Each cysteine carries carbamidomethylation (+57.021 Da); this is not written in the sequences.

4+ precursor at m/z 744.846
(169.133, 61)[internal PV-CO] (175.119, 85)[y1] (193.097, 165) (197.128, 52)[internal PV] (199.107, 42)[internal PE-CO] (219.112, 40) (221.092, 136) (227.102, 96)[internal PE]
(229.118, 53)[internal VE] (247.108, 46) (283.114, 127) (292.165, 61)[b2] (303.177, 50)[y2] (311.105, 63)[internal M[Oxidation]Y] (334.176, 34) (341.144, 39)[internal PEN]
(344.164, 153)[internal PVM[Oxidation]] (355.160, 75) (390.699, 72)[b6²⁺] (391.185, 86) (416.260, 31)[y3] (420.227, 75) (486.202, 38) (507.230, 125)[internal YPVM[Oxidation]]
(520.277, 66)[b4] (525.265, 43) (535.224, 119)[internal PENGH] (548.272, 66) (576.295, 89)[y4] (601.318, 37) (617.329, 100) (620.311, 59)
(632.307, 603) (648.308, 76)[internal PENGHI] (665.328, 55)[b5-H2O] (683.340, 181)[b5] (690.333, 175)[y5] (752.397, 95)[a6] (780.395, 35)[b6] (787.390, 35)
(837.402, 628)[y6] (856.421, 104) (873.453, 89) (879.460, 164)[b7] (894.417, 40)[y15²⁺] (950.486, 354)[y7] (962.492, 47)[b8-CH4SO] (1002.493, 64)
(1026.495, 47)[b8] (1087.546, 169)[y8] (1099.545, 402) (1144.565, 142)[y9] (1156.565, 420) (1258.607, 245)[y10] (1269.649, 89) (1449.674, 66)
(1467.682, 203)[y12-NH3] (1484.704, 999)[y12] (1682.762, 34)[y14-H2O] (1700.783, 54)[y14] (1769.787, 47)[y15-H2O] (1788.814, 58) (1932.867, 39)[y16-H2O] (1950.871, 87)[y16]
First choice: YKVEYPVM[Oxidation]YSTDPENGHIFNCIQR
Confidence: 0.99
Other contenders: none found
Modified residues: oxidation on M8 | Formula: C132H194N34O41S2 | Theoretical neutral mass: 2975.3582 Da | Bond coverage: 19 of 23 | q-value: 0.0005 | Source protein: Glutathione S-transferase 3, mitochondrial (Mgst3, G3HPP3) | Organism: Cricetulus griseus | Precursor neutral mass: 2975.355 Da | Stretches of unproven order: Y1-K2, V3-E4, T11-D12, P13-E14

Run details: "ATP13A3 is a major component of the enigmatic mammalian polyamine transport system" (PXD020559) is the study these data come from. The sample was taken from Cricetulus griseus. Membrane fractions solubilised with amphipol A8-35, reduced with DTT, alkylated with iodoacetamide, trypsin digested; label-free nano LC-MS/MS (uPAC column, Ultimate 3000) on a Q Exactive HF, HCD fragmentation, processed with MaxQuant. Sample conditions: strain: CHO cells; material: cells; extract: membrane fraction. The proteins underwent trypsin digestion. Note that the instrument was Q Exactive HF. The software merged each recognised isotope cluster into one peak at charge 1.